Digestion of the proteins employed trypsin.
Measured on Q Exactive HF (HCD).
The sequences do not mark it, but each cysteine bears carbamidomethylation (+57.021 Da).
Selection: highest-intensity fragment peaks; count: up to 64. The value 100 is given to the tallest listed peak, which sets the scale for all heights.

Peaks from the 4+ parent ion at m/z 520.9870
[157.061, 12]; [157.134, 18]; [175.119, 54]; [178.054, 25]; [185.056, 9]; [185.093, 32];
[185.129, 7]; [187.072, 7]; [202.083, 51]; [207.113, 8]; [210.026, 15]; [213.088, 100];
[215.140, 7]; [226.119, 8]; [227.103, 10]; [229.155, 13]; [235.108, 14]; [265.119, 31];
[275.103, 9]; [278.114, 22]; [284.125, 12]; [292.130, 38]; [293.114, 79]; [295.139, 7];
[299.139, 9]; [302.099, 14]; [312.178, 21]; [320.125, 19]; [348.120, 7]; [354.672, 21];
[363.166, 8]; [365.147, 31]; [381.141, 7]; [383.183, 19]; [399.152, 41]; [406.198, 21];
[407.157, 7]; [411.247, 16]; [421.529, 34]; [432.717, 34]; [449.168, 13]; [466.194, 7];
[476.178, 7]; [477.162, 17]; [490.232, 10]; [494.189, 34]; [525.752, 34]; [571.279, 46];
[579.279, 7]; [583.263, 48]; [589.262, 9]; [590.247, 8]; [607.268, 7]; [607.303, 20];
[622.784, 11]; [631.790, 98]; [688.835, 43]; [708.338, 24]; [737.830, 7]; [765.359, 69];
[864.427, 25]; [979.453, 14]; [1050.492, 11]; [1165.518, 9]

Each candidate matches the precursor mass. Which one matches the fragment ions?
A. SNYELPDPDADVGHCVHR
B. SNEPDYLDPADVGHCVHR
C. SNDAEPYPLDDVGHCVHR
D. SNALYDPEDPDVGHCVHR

A, sequence SNYELPDPDADVGHCVHR.

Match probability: 99%
Fragment matches: 175.119 y1, 185.056 b2-NH3, 185.093 PD-CO internal, 187.072 DA internal, 202.083 b2, 213.088 PD internal, 265.119 YE-CO internal, 275.103 YE-H2O internal, 278.114 NY internal, 284.125 PDA internal, 293.114 YE internal, 302.099 DAD internal, 312.178 y2, 348.120 b3-NH3, 354.672 y5²⁺, 365.147 b3, 383.183 y6²⁺, 399.152 DPDA internal, 406.198 YEL internal, 407.157 NYE internal, 411.247 y3, 421.529 y11³⁺, 432.717 y7²⁺, 466.194 a4, 476.178 b4-H2O, 477.162 b4-NH3, 490.232 y8²⁺, 494.189 b4, 525.752 y9²⁺, 571.279 y4, 579.279 a5, 583.263 y10²⁺, 589.262 b5-H2O, 590.247 b5-NH3, 607.268 b5, 622.784 y11-H2O²⁺, 631.790 y11²⁺, 708.338 y5, 737.830 y13²⁺, 765.359 y6, 864.427 y7, 979.453 y8, 1050.492 y9, 1165.518 y10